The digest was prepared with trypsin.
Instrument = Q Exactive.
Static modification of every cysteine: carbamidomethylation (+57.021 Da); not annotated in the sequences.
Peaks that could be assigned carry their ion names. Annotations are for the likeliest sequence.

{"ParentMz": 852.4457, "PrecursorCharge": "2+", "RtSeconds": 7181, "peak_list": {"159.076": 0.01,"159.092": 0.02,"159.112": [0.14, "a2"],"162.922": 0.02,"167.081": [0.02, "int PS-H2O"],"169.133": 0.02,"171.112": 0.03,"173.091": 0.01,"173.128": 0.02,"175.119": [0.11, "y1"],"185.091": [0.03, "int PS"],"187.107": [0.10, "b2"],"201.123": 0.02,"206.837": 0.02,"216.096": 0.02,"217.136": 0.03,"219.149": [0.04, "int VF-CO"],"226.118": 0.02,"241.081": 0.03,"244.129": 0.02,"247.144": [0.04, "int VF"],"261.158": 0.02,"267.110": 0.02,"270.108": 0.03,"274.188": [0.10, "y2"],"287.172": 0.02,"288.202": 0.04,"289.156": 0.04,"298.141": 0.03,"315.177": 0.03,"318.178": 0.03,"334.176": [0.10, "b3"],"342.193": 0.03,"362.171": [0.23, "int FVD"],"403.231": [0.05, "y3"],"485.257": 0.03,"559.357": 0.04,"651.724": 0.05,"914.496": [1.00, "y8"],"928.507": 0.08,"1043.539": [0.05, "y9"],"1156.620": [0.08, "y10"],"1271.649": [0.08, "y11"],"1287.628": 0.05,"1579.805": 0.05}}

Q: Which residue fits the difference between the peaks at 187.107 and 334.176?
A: The match is phenylalanine (F): gap 147.069, residue mass 147.068.

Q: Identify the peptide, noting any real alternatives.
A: SVFVDLEPSVIDEVR (99%)

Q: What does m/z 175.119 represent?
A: At m/z 175.119 the ion is y1, which denotes the last residue (R), charge 1+.

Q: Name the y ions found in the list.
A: y1, y2, y3, y8, y9, y10 and y11.

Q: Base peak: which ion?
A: m/z 914.496 is identified as y8, representing the last 8 residues (PSVIDEVR), charge 1+.

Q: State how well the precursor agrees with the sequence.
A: -0.5 ppm, based on a calculated m/z of 852.4462.